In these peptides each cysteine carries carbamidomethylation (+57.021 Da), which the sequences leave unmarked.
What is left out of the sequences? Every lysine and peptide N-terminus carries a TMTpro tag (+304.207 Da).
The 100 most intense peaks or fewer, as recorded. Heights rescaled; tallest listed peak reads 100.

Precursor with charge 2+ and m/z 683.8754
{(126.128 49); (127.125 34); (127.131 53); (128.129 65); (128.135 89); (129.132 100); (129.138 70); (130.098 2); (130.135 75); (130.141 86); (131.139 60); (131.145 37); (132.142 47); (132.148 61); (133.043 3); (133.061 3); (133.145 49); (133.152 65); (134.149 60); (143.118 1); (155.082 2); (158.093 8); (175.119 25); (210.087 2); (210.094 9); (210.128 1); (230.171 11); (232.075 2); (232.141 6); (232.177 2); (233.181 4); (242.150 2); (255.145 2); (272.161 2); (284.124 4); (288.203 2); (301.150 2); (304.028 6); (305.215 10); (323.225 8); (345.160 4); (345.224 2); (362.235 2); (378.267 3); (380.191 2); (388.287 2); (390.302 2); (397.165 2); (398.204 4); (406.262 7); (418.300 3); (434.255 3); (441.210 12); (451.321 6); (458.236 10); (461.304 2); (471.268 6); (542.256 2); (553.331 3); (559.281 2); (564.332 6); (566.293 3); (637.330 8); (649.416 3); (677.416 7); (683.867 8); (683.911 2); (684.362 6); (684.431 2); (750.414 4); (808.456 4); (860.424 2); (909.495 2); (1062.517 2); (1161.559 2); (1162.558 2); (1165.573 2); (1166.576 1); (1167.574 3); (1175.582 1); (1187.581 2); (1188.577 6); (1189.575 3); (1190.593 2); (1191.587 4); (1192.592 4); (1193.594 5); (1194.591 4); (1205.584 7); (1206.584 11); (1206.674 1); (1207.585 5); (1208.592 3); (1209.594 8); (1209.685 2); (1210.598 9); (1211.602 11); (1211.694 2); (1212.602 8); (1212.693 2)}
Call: TTGIMTPGER 0.90
Modifications: only the fixed ones | Molecular formula: C51[13C]7H100N14[15N]2O19S | Monoisotopic mass: 1365.7247 Da | Matched intensity: 82% | Bonds covered: 7 of 9 | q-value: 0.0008 | Measured neutral mass: 1365.736 Da | Termini: one end was not made by the enzyme
Peak annotations: y_1 175.119, y_4 458.236, y_5 559.281, y_8 860.424, b_1 406.262, b_3 564.332, b_4 677.416, b_5 808.456, b_6 909.495, y_1-NH3 158.093, y_4-NH3 441.210, y_5-NH3 542.256, a_1 378.267, a_4 649.416, p^2 683.867, int. TGI 272.161, int. PGE 284.124, tag ion 305.215, reporter 126.128, reporter 127.125, reporter 127.131, reporter 128.129, reporter 128.135, reporter 129.132, reporter 129.138, reporter 130.135, reporter 130.141, reporter 131.139, reporter 131.145, reporter 132.142, reporter 132.148, reporter 133.145, reporter 133.152, reporter 134.149

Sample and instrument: The sample under study is from Rattus norvegicus. The enzyme used for digestion was trypsin. For these measurements the instrument was Q Exactive HF and fragmentation was done by HCD.